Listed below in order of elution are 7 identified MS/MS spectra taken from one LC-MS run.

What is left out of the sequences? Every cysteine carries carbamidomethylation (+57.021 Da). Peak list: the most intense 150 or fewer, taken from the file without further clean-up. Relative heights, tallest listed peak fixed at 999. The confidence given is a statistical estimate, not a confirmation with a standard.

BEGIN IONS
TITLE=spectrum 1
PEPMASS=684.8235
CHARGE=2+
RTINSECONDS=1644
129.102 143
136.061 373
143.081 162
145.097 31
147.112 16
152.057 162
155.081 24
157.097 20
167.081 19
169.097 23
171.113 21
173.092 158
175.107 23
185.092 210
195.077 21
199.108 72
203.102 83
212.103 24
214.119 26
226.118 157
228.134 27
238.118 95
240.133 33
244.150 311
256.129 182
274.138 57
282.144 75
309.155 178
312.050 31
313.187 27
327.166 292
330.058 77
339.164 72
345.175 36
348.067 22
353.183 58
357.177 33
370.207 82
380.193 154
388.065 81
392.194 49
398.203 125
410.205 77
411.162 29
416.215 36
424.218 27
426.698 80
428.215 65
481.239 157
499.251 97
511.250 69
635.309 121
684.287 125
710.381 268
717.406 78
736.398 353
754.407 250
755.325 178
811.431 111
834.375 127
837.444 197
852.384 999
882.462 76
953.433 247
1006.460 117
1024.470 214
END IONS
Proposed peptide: AATTATPAATTS[Phospho]PK
How sure: 98%
Calculated monoisotopic mass: 1367.6334 Da
Share of listed intensity explained: 53%
Bonds covered: 7 of 13
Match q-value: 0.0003
Protein match: Ras-responsive element-binding protein 1 (RREB1, Q92766)
Order not shown by the fragments: A8-T11, S12-P13
Explained peaks:
mz,ion
129.10,y1-18
143.08,b2
145.10,internal-AT-28
147.11,y1
155.08,internal-AT-18
169.10,internal-PA
171.11,internal-TP-28
173.09,internal-AT
175.11,internal-TT-28
185.09,internal-TT-18
199.11,internal-TP
203.10,internal-TT
226.12,b3-18
240.13,internal-PAA
256.13,internal-ATT-18
274.14,internal-ATT
313.19,y3-98
327.17,b4-18
345.18,b4
398.20,b5-18
411.16,y3
416.22,b5
426.70,y8(2+)
499.25,b6-18
754.41,y8-98
755.33,y7
834.38,y8-18
852.38,y8
953.43,y9
1006.46,y10-18
1024.47,y10

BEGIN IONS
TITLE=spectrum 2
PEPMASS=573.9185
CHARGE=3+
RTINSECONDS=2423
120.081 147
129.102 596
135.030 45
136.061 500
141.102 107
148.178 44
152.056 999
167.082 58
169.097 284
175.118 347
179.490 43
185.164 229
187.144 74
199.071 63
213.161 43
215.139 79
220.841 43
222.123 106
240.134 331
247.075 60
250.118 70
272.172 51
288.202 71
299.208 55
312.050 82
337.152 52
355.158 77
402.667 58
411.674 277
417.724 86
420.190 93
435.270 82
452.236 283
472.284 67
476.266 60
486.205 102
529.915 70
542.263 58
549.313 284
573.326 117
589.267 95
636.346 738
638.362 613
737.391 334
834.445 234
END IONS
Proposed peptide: EKDMSQS[Phospho]PTSNFIR
How sure: 95%
Calculated monoisotopic mass: 1718.7335 Da
Share of listed intensity explained: 38%
Bonds covered: 7 of 13
Protein match: Dedicator of cytokinesis protein 10 (DOCK10, Q96BY6)
Order not shown by the fragments: E1-S7
Explained peaks:
mz,ion
120.08,imm F
175.12,y1
240.13,b2-18
288.20,y2
355.16,b3-18
417.72,y7(2+)
435.27,y3
452.24,y8-98(2+)
486.21,b4-18
549.31,y4
636.35,y5
737.39,y6
834.45,y7

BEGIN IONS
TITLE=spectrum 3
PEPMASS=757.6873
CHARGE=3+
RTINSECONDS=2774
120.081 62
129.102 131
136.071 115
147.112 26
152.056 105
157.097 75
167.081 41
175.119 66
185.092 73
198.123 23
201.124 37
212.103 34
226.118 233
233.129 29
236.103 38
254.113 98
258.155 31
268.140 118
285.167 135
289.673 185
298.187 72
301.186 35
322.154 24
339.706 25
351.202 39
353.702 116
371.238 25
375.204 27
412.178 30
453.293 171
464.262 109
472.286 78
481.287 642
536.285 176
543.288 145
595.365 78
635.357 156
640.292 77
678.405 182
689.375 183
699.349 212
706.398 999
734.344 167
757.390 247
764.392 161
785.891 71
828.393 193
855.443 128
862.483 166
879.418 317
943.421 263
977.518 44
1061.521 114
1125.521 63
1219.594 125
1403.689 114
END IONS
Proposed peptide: QRPVPQPSSAS[Phospho]LDEYTLM[Oxidation]R
How sure: 95%
Calculated monoisotopic mass: 2270.0402 Da
Share of listed intensity explained: 69%
Bonds covered: 11 of 18
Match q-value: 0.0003
Protein match: Insulin receptor substrate 2 (IRS2, Q9Y4H2)
Order not shown by the fragments: Q1-R2, P3-V4, P7-S9, A10-L12, T16-L17
Explained peaks:
mz,ion
157.10,internal-PS-28
167.08,internal-PS-18
175.12,y1
185.09,internal-PS
198.12,internal-PQ-28
226.12,internal-PQ
258.16,y2-64
268.14,b2-17
285.17,b2
289.67,b5(2+)
322.15,y2
353.70,b6(2+)
371.24,y3-64
453.29,a4
464.26,b4-17
472.29,y4-64
481.29,b4
536.29,y4
678.41,a6
689.38,b6-17
699.35,y5
706.40,b6
734.34,y13-98(2+)
764.39,y6-64
828.39,y6
879.42,y7-64
943.42,y7
977.52,b9
1125.52,y9-98

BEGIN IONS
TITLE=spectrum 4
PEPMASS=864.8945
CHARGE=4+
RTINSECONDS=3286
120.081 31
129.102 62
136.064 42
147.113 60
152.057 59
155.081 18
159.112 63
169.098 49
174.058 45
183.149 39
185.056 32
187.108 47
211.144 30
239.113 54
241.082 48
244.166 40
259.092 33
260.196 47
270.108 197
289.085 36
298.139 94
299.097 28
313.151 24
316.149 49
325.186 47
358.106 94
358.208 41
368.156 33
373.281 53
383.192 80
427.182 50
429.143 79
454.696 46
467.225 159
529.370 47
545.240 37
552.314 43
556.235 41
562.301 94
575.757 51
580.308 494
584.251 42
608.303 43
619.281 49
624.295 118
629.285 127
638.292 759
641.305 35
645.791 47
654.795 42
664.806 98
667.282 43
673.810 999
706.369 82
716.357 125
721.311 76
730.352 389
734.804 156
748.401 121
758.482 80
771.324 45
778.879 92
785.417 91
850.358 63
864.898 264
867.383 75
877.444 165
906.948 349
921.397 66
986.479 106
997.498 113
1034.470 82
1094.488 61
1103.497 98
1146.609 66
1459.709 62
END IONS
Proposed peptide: HTEVLPAEEENDS[Phospho]LGADGTHGAGAMESAAGVLIK
How sure: 90%
Calculated monoisotopic mass: 3455.5552 Da
Share of listed intensity explained: 30%
Bonds covered: 14 of 33
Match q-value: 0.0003
Protein match: Enhancer of mRNA-decapping protein 4 (EDC4, Q6P2E9)
Order not shown by the fragments: H1-T2, P6-A7, E9-L14, G15-T19, H20-A22, G23-E26, S27-A29, G30-V31
Explained peaks:
mz,ion
129.10,y1-18
147.11,y1
239.11,b2
260.20,y2
298.14,internal-PAE
368.16,b3
373.28,y3
427.18,internal-PAEE
467.23,b4
529.37,y5
552.31,a5
562.30,b5-18
580.31,b5
706.37,y15(2+)
748.40,b7
758.48,y8
864.90,prec(4+)
877.44,b8
906.95,y20(2+)
1146.61,y12

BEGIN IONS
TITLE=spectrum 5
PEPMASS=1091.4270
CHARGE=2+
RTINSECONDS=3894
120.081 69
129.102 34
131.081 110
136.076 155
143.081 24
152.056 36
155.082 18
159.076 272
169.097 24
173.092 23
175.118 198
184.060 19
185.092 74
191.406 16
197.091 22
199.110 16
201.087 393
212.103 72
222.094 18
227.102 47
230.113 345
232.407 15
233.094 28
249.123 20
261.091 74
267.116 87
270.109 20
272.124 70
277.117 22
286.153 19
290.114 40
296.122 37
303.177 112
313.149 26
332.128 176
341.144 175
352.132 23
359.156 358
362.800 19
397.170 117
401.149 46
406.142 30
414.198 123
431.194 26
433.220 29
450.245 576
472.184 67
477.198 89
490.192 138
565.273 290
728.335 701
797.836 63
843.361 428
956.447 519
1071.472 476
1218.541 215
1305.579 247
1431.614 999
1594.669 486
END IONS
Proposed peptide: SAAEMYGS[Phospho]SFDLDYDFQR
How sure: 98%
Calculated monoisotopic mass: 2180.8398 Da
Share of listed intensity explained: 88%
Bonds covered: 14 of 17
Protein match: Isoform C1 of Heterogeneous nuclear ribonucleoproteins C1/C2 (HNRNPC, P07910-2)
Order not shown by the fragments: S1-A2, Y6-S8
Explained peaks:
mz,ion
120.08,imm F
131.08,a2
136.08,imm Y
143.08,internal-AA
159.08,b2
173.09,internal-AE-28
175.12,y1
201.09,internal-AE
212.10,b3-18
230.11,b3
233.09,internal-EM-28
261.09,internal-EM
272.12,internal-AAE
286.15,y2-17
303.18,y2
332.13,internal-AEM
341.14,b4-18
352.13,internal-MYG
359.16,b4
433.22,y3-17
450.25,y3
472.18,b5-18
490.19,b5
565.27,y4
728.34,y5
797.84,y13-98(2+)
843.36,y6
956.45,y7
1071.47,y8
1218.54,y9
1305.58,y10
1431.61,y12-98
1594.67,y13-98

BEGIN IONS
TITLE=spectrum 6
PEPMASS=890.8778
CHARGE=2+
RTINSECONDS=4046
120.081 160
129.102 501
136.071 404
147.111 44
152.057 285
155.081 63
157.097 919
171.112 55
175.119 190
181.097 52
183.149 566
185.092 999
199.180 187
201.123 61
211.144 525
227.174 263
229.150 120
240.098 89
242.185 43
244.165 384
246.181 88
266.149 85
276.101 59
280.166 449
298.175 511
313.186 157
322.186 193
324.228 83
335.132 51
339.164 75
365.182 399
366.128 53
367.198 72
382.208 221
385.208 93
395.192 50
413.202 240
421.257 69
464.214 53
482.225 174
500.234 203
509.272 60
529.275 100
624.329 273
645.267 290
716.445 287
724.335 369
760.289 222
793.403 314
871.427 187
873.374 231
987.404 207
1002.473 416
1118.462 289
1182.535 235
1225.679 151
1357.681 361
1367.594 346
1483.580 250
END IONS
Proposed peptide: SPLSDYMNLDFSS[Phospho]PK
How sure: 95%
Calculated monoisotopic mass: 1779.7427 Da
Share of listed intensity explained: 55%
Bonds covered: 11 of 14
Protein match: Insulin receptor substrate 2 (IRS2, Q9Y4H2)
Order not shown by the fragments: S1-P2, F11-S13
Explained peaks:
mz,ion
120.08,imm F
129.10,y1-18
147.11,y1
157.10,a2
183.15,internal-PL-28
185.09,b2
201.12,internal-LS
211.14,internal-PL
244.17,y2
280.17,b3-18
298.18,b3
313.19,y3-98
366.13,internal-SDY
367.20,b4-18
385.21,b4
413.20,internal-PLSD
482.23,b5-18
500.23,b5
645.27,y5
760.29,y6
873.37,y7
987.40,y8
1118.46,y9
1483.58,y12

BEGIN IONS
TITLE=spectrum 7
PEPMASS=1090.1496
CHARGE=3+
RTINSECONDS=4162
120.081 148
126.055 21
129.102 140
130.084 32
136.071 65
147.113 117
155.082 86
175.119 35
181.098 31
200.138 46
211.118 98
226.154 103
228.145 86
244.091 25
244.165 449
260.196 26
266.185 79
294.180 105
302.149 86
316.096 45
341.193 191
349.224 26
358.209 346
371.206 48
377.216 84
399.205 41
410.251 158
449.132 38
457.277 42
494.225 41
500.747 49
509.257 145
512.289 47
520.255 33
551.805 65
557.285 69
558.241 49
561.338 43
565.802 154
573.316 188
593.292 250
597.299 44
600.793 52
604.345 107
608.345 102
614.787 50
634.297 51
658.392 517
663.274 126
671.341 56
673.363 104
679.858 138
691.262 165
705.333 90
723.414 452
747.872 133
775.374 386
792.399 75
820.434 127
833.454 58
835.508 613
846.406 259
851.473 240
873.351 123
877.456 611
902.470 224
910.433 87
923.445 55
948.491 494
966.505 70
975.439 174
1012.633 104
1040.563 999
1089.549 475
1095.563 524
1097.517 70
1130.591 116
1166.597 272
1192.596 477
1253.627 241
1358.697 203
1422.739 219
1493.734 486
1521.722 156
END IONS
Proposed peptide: ARLS[Phospho]YSDKNLIDSMDQSAFAGFS[Phospho]FVNPK
How sure: 95%
Calculated monoisotopic mass: 3267.4349 Da
Share of listed intensity explained: 45%
Bonds covered: 9 of 27
Protein match: Protein kinase C delta type (PRKCD, Q05655)
Order not shown by the fragments: A1-R2, L3-D7, K8-L10, I11-A20, G21-S23
Explained peaks:
mz,ion
120.08,imm F
129.10,y1-18
130.08,y1-17
147.11,y1
211.12,b2-17
226.15,y2-18
228.15,b2
244.09,internal-DQ
244.17,y2
358.21,y3
410.25,b4-98
449.13,internal-DSMD
457.28,y4
494.23,internal-YSDK
509.26,b9-98(2+)
565.80,b10-98(2+)
573.32,b5-98
604.35,y5
614.79,b10(2+)
673.36,y6-98
679.86,b12-98(2+)
775.37,b7-98
820.43,y7-98
846.41,b15-98(2+)
873.35,b7
877.46,y8-98
910.43,b16-98(2+)
948.49,y9-98
975.44,y8
1095.56,y10-98
1130.59,b10-98
1166.60,y11-98
1253.63,y12-98
1358.70,b12-98

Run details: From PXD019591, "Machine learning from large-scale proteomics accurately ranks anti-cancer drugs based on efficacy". Organism of origin: Homo sapiens. The protease here was trypsin. Run on Q Exactive Plus.